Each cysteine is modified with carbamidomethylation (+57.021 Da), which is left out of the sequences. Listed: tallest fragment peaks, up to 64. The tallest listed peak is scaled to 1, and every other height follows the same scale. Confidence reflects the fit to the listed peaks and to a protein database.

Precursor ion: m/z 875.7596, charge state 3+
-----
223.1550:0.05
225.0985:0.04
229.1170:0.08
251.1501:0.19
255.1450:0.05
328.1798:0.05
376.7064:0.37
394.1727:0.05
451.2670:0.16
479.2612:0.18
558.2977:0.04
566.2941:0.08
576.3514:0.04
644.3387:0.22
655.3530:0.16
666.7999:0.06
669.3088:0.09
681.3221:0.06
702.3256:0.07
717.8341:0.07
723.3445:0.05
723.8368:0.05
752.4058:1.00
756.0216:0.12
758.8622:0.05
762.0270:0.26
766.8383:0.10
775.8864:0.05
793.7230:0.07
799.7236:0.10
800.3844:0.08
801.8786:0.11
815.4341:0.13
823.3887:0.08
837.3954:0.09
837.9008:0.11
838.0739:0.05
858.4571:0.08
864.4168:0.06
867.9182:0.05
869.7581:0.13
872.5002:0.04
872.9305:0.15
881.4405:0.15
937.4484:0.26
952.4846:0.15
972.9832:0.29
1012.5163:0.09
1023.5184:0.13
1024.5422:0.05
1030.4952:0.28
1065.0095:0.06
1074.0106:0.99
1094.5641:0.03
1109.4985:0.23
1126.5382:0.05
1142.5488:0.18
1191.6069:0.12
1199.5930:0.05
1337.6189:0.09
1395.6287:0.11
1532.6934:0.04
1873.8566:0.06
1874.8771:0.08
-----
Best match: IDIHSDAEDRAGGPPAAAEPPSAGAPR 99%
Calculated monoisotopic mass: 2624.2579 Da; Error: -0.4 ppm; Cleavages seen: 15 of 26; Species: Frankia alni; Precursor neutral mass: 2624.257 Da; Residues the ladder does not order: I1-D2, A7-D9, R10-G13, S22-R27
Peak assignments: 558.2977 y6+, 655.3530 y7+, 328.1798 y7++, 752.4058 y8+, 376.7064 y8++, 881.4405 y9+, 952.4846 y10+, 1023.5184 y11+, 1094.5641 y12+, 1191.6069 y13+, 815.4341 y18++, 972.9832 y21++, 1030.4952 y22++, 1074.0106 y23++, 1142.5488 y24++, 762.0270 y24+++, 799.7236 y25+++, 229.1170 b2+, 479.2612 b4+, 566.2941 b5+, 681.3221 b6+, 1337.6189 b13+, 669.3088 b13++, 717.8341 b14++, 801.8786 b16++, 837.3954 b17++, 872.9305 b18++, 1873.8566 b19+, 937.4484 b19++, 255.1450 y2-NH3+, 864.4168 y9-NH3+, 1065.0095 y23-H2O++, 451.2670 a4+, 869.7581 prec-H2O+++, 223.1550 int IH-CO, 225.0985 int HS, 251.1501 int IH, 837.9008 b17++ 13C

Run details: Source species: Frankia alni ACN14a. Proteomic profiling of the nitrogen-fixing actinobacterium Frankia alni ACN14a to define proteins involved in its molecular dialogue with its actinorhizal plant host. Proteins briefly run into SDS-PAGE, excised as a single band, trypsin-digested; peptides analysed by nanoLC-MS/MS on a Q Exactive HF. Sample conditions: strain: ACN14a. Proteolytic enzyme: trypsin.